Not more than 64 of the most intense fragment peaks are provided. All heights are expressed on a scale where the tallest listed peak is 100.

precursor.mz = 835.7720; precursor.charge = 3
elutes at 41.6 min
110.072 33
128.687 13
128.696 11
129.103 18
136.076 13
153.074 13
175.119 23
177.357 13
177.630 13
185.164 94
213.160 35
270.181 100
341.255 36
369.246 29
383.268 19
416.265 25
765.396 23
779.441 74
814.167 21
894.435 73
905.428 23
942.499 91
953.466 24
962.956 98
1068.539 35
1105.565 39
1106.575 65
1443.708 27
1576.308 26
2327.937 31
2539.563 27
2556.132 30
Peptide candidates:
1. LVGVLVHSGQASGGHYYSYIIQR via the M+1 peak (high)
Matched intensity: 62% | Backbone bonds with an ion: 9 of 22
Annotated peaks:
  175.119 y1
  416.265 y3
  779.441 y6
  942.499 y7
  1105.565 y8
  1443.708 y12
  1068.539 y19++
  213.160 b2
  270.181 b3
  369.246 b4
  953.466 y17-H2O++
  185.164 a2
  341.255 a4
  110.072 imm. H
  136.076 imm. Y
  1106.575 y8 13C

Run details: Sample: Homo sapiens. Digest: trypsin. These are HCD spectra.